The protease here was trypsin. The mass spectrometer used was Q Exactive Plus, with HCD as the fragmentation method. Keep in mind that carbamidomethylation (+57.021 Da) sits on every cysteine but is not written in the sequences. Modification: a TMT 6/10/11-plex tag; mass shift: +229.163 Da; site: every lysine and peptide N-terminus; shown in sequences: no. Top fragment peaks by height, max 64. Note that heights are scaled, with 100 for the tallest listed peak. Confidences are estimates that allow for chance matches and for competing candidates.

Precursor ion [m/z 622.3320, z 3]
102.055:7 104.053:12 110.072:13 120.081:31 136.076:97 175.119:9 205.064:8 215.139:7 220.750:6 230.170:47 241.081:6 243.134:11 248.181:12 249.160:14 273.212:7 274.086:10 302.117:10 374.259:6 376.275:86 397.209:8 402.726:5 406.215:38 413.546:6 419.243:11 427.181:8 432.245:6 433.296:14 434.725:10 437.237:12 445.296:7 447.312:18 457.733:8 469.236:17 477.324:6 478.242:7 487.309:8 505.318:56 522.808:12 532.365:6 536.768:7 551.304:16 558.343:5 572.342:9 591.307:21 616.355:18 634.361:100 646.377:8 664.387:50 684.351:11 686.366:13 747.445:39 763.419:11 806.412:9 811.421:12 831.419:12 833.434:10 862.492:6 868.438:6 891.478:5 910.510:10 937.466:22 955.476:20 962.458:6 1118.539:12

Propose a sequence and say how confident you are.
YASLM[Oxidation]GSYIEEK
Certainty: 99%

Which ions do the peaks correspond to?
y1: 376.28
y2: 505.32
y3: 634.36
y4: 747.45
y5: 910.51
b3: 551.30
b4: 664.39
b5: 811.42
b6: 868.44
b7: 955.48
b8: 1118.54
y2-H2O: 487.31
y3-H2O: 616.36
b4-H2O: 646.38
b7-CH4SO: 891.48
b7-H2O: 937.47
int(M[Oxidation]G): 205.06
int(IE-CO): 215.14
int(IE): 243.13
immonium E: 102.06
immonium M: 104.05
immonium Y: 136.08
tag ion: 230.17

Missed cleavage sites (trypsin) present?
No site was missed.

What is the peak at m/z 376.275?
mz=376.275; ion=y1; description=the last residue (K), charge 1+

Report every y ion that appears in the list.
y1, y2, y3, y4 and y5.

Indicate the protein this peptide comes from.
Large ribosomal subunit protein uL10 (rplJ, A0ABX6NLF8), residues 108 to 119.